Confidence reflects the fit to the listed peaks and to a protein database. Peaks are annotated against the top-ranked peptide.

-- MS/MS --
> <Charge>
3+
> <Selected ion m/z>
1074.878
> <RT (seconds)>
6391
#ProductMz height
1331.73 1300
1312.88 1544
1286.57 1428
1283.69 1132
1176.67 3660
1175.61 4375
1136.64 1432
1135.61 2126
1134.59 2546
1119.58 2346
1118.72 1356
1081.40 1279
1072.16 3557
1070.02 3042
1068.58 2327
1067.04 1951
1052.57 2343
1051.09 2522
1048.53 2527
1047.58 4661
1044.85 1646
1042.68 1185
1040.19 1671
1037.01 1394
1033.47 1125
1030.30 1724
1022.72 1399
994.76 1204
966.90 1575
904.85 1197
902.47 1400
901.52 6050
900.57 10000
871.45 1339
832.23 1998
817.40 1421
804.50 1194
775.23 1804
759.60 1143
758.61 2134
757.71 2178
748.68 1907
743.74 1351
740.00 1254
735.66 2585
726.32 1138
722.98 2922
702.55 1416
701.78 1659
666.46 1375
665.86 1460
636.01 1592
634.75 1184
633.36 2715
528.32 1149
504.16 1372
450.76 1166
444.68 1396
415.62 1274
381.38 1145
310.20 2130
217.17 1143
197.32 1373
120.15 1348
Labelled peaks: immonium F at 120.15, a2 or y3^2 at 217.17, y8^2 at 450.76, y4 at 504.16, b5-H2O at 528.32, y5 at 633.36, b12^2 at 665.86, b7 at 817.40, y8 at 900.57, y8 iso1 at 901.52, y9 at 1047.58, y9 iso1 at 1048.53, y10 at 1118.72, b10 at 1134.59, b10 iso1 at 1135.61, y11 at 1175.61, y11 iso1 at 1176.67
Proposed sequence: LMETADRFGLPVLAFVDTAGAFPGIEAEER (prob. 90%)
Modifications: none
Calculated mass: 3221.6067 Da
Order taken from the database: L1-R7, F8-L10, P11-V12, L13-A19, P23-I25, A27-R30

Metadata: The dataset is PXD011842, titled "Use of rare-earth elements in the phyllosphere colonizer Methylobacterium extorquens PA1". Organism(s): Methylorubrum extorquens PA1. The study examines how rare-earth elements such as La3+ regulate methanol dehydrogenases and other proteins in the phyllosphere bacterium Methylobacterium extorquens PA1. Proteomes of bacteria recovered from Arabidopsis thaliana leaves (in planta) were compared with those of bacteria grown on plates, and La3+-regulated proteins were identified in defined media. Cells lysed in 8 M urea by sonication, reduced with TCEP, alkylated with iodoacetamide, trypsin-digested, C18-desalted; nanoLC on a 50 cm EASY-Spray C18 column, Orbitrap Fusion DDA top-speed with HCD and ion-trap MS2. Sample conditions: strain: PA1; material: bacterial cells. Digestion of the proteins employed trypsin. MS2 spectra: HCD, acquired on Orbitrap Fusion. Fragment m/z values are accurate only to about 0.5.